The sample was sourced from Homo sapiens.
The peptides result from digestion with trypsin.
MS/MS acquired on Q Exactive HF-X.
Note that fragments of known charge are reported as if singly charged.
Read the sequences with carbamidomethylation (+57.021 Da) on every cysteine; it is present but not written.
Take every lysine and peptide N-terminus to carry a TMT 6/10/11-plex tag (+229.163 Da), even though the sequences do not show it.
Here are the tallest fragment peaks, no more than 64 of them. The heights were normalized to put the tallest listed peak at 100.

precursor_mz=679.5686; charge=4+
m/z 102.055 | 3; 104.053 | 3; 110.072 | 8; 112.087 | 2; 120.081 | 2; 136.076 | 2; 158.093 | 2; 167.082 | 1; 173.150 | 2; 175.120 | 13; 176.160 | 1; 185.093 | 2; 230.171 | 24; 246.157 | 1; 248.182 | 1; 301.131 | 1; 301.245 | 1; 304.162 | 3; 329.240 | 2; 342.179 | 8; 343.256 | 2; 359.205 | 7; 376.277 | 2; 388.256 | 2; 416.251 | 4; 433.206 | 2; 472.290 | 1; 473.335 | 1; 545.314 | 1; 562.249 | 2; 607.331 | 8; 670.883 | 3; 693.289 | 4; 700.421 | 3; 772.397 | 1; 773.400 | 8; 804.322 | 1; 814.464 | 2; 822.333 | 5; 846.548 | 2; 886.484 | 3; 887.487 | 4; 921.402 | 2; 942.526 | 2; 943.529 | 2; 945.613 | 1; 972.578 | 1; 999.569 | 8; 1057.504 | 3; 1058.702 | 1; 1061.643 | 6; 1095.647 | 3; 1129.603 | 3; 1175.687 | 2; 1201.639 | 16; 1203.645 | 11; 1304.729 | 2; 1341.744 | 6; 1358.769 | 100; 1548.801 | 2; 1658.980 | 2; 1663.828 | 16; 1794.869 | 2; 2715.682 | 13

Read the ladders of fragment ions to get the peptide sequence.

The neutral mass is 2714.245 Da for the 4+ precursor at m/z 679.5686.

y-ion ladder, read starting at the C-terminus, from H2O plus a proton (19.018):
y1 175.120: +156.102 = R
y2 304.162: +129.042 = E
y3 433.206: +129.044 = E
y4 562.249: +129.043 = E
y5 693.289: +131.040 = M
y6 822.333: +129.044 = E
y7 921.402: +99.069 = V
Between the last y ion and the whole peptide (MH+): 1793.85 = unidentified residues

b series read N-terminus first; origin at a proton (1.007):
b1 329.240: +328.233 = V with the terminal +229.16
b3 607.331: +278.091 = a gap that fits D + Y, or F + M, or M + M(+15.99) (order open)
b5 1061.643: +454.312 = a gap that fits K(+229.16) + P (order open)
b6 1175.687: +114.044 = N
b7 1304.729: +129.042 = E
b9 1548.801: +244.072 = a gap that fits D + E, or M(+15.99) + P (order open)
b10 1663.828: +115.027 = D
b11 1794.869: +131.041 = M

Together the steps give V[278.091 Da][454.312 Da]NE[244.072 Da]DMVEMEEER, with each open stretch written as its mass.

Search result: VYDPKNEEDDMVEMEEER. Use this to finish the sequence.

278.091 = YD (calculated 278.090)
454.312 = PK(tmt) (calculated 454.311)
244.072 = ED (calculated 244.070)
Total: 2714.246 Da calculated, 2714.245 Da from the precursor.

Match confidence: 0.99
Fragment annotation:
102.055: immonium E
104.053: immonium M
112.087: immonium R-NH3
136.076: immonium Y
158.093: y_1-NH3
175.120: y_1
230.171: cleaved tag
301.245: a_1
304.162: y_2
329.240: b_1
433.206: y_3
562.249: y_4
607.331: b_3
693.289: y_5
804.322: y_6-H2O
822.333: y_6
921.402: y_7
1061.643: b_5
1175.687: b_6
1304.729: b_7
1548.801: b_9
1663.828: b_10
1794.869: b_11